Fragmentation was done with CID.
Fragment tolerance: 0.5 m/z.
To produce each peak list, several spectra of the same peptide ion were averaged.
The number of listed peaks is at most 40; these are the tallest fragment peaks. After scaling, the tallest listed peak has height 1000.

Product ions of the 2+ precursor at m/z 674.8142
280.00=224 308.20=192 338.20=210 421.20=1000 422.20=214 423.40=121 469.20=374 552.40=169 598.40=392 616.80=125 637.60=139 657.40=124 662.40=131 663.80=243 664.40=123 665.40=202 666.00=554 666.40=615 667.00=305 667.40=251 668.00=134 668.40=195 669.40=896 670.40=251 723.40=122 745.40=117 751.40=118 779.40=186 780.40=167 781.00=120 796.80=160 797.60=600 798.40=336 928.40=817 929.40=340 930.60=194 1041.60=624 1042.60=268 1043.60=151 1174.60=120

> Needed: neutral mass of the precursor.
1347.614 Da, the result of (m/z minus 1.00728) times 2.

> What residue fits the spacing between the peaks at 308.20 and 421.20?
A gap of 113.00 fits leucine or isoleucine (L/I), residue mass 113.08.

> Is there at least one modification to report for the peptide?
Yes, the following: carbamidomethylation on C1.

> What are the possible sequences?
#1 C[Carbamidomethyl]FLMKAEMYR: secure, 99%

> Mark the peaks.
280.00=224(a2+) 308.20=192(b2+) 338.20=210(y2+) 421.20=1000(b3+) 422.20=214(b3+ M+1) 423.40=121(unknown) 469.20=374(y3+) 552.40=169(b4+) 598.40=392(y4+) 616.80=125(unknown) 637.60=139(unknown) 657.40=124(unknown) 662.40=131(b5-H2O+) 663.80=243(unknown) 664.40=123(unknown) 665.40=202(unknown) 666.00=554(p-H2O++) 666.40=615(unknown) 667.00=305(unknown) 667.40=251(unknown) 668.00=134(unknown) 668.40=195(unknown) 669.40=896(y5+) 670.40=251(y5+ M+1) 723.40=122(a6+) 745.40=117(unknown) 751.40=118(b6+) 779.40=186(y6-H2O+) 780.40=167(unknown) 781.00=120(unknown) 796.80=160(unknown) 797.60=600(y6+) 798.40=336(y6+ M+1) 928.40=817(y7+) 929.40=340(y7+ M+1) 930.60=194(unknown) 1041.60=624(y8+) 1042.60=268(y8+ M+1) 1043.60=151(unknown) 1174.60=120(b9+)

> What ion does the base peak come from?
Peak m/z 421.20 -> b3+: the first 3 residues (CFL), charge 1+.

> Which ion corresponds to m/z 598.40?
m/z 598.40 is due to y4+, that is, the last 4 residues (EMYR), charge 1+.

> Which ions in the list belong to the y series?
y2, y3, y4, y5, y6, y7 and y8.

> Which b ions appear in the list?
b2, b3, b4, b6 and b9.